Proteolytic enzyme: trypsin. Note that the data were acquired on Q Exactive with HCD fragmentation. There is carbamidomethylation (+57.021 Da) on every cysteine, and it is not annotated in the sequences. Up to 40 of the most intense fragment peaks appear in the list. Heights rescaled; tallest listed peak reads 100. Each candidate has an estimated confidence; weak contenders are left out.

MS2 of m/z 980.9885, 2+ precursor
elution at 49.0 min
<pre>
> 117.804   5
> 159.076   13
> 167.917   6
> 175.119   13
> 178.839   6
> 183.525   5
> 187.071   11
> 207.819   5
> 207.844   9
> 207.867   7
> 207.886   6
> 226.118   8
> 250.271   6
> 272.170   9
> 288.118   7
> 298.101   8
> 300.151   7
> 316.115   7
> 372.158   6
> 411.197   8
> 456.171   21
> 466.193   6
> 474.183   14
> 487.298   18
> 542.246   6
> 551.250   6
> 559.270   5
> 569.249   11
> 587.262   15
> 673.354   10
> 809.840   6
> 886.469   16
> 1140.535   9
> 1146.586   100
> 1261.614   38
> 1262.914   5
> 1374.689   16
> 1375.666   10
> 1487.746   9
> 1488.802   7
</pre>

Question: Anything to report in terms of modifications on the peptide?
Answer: No, there is none to report.

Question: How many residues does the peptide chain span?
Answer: 19 residues in total.

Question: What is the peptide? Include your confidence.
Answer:
#1 SAEGELIDPYGGVADLQAR | very strong

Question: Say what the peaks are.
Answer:
1146.586  y11
1261.614  y12
456.171  b5-H2O
487.298  y4
886.469  y9
1374.689  y13
587.262  b6
474.183  b5
175.119  y1
159.076  b2
569.249  b6-H2O
187.071  internal-EG
673.354  y6
298.101  internal-EGE-H2O
288.118  b3
316.115  internal-EGE
559.270  a6